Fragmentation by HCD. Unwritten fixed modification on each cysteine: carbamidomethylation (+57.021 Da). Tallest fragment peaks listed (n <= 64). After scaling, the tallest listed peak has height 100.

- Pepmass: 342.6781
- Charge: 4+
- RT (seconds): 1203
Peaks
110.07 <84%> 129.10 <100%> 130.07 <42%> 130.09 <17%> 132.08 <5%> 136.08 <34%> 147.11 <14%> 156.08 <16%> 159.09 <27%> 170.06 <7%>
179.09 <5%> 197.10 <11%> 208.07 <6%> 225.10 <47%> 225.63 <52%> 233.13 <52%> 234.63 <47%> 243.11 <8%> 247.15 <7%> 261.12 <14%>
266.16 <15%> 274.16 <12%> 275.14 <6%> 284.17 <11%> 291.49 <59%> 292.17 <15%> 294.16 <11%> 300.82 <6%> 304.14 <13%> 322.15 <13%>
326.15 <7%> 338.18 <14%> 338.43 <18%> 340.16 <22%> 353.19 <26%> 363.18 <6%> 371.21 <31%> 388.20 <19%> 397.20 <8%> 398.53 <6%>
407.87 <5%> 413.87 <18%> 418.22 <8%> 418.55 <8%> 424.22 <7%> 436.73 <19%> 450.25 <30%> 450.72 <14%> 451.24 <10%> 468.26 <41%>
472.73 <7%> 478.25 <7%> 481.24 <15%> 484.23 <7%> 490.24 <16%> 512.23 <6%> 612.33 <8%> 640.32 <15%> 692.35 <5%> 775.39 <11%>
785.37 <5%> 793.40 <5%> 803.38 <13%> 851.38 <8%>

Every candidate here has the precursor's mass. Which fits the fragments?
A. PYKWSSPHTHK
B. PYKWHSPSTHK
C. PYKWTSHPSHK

C, peptide PYKWTSHPSHK. The counts of b and y ions that match are 8 for A, 8 for B and 14 for C.

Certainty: confident, 99%
Matched peaks: y1 = 147.11 | y2 = 284.17 | y3 = 371.21 | y4 = 468.26 | y4(2+) = 234.63 | y6 = 692.35 | y7 = 793.40 | y7(2+) = 397.20 | y8(2+) = 490.24 | y10(3+) = 424.22 | b2 = 261.12 | b7(2+) = 450.72 | b7(3+) = 300.82 | b10(3+) = 407.87 | y1-H2O = 129.10 | y1-NH3 = 130.09 | y2-H2O = 266.16 | y3-H2O = 353.19 | y4-H2O = 450.25 | y4-H2O(2+) = 225.63 | y5-H2O(2+) = 294.16 | y7-H2O = 775.39 | y7-H2O(2+) = 388.20 | y8-H2O(2+) = 481.24 | a2 = 233.13 | precursor-H2O(4+) = 338.18 | int. SH-CO = 197.10 | int. SH = 225.10 | int. YK = 292.17 | int. SHP-H2O = 304.14 | int. SHP = 322.15 | int. TSH = 326.15 | int. YKW = 478.25 | int. WTSH = 512.23 | imm(H) = 110.07 | imm(Y) = 136.08 | imm(W) = 159.09 | precursor-H2O(4+) iso1 = 338.43